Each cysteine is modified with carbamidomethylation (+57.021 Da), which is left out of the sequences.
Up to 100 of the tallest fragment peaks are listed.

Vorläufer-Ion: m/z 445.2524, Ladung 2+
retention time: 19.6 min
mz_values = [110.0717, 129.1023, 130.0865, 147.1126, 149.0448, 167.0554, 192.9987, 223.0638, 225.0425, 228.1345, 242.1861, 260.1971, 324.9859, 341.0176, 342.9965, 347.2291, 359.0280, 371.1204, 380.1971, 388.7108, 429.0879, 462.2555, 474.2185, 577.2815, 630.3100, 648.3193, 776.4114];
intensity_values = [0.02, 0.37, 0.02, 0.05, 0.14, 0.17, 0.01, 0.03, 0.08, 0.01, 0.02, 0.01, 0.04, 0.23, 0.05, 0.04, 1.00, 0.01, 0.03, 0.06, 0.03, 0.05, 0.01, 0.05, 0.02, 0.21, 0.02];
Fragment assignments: 129.1023 is y1-H2O, 130.0865 is y1-NH3, 147.1126 is y1, 242.1861 is b2, 260.1971 is y2, 347.2291 is y3, 380.1971 is y7-NH3²⁺, 388.7108 is y7²⁺, 462.2555 is y4, 577.2815 is y5, 630.3100 is b6, 648.3193 is y6, 776.4114 is y7
Sequences that fit:
- LKAN(deam)DSLK (0.99)
Monoisotopic mass: 888.4916 Da
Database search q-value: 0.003
Residues the ladder does not order: none

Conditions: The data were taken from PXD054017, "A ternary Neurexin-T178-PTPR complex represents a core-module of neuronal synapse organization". The study covers Mus musculus and Rattus norvegicus. Digestion was done with trypsin.